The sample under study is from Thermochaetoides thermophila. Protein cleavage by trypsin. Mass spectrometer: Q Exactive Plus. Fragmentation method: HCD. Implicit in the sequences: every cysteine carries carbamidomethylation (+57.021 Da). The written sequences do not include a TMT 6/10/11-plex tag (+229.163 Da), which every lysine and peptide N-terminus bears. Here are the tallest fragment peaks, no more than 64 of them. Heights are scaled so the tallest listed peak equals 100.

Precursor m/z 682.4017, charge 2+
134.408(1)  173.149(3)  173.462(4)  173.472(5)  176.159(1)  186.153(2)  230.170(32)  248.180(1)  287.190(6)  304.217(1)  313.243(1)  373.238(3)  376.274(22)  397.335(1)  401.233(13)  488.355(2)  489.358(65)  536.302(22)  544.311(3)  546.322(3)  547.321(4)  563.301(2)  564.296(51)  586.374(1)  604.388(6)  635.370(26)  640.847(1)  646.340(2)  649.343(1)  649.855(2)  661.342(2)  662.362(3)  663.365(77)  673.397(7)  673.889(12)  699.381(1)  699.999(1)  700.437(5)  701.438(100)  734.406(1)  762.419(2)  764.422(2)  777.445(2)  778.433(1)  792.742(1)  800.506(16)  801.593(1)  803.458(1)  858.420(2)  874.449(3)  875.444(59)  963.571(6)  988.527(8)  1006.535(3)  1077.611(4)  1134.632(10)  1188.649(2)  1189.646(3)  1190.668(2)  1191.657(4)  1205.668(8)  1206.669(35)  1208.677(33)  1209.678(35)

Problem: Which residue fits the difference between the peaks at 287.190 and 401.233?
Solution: Observed 114.043, residue mass 114.043, matched to asparagine (N).

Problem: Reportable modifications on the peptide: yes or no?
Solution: No modification to report.

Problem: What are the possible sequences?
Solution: GNYVPDIK
Chance of being right: 99%
Lower-ranked matches: none found

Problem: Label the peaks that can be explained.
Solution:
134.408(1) [unassigned]  173.149(3) [unassigned]  173.462(4) [unassigned]  173.472(5) [unassigned]  176.159(1) [unassigned]  186.153(2) [unassigned]  230.170(32) [cleaved tag]  248.180(1) [unassigned]  287.190(6) [b1]  304.217(1) [unassigned]  313.243(1) [unassigned]  373.238(3) [a2]  376.274(22) [y1]  397.335(1) [unassigned]  401.233(13) [b2]  488.355(2) [unassigned]  489.358(65) [y2]  536.302(22) [a3]  544.311(3) [unassigned]  546.322(3) [unassigned]  547.321(4) [unassigned]  563.301(2) [unassigned]  564.296(51) [b3]  586.374(1) [y3-H2O]  604.388(6) [y3]  635.370(26) [a4]  640.847(1) [unassigned]  646.340(2) [b4-NH3]  649.343(1) [unassigned]  649.855(2) [unassigned]  661.342(2) [unassigned]  662.362(3) [unassigned]  663.365(77) [b4]  673.397(7) [prec-H2O^2]  673.889(12) [prec-NH3^2]  699.381(1) [unassigned]  699.999(1) [unassigned]  700.437(5) [unassigned]  701.438(100) [y4]  734.406(1) [unassigned]  762.419(2) [unassigned]  764.422(2) [unassigned]  777.445(2) [unassigned]  778.433(1) [unassigned]  792.742(1) [unassigned]  800.506(16) [y5]  801.593(1) [unassigned]  803.458(1) [unassigned]  858.420(2) [b6-NH3]  874.449(3) [unassigned]  875.444(59) [b6]  963.571(6) [y6]  988.527(8) [b7]  1006.535(3) [unassigned]  1077.611(4) [y7]  1134.632(10) [unassigned]  1188.649(2) [unassigned]  1189.646(3) [unassigned]  1190.668(2) [unassigned]  1191.657(4) [unassigned]  1205.668(8) [unassigned]  1206.669(35) [unassigned]  1208.677(33) [unassigned]  1209.678(35) [unassigned]

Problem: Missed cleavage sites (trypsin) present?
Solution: No missed sites.

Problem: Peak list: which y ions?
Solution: y1, y2, y3, y4, y5, y6 and y7.

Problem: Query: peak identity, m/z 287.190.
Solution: m/z 287.190 is due to b1, that is, the first residue (G), charge 1+.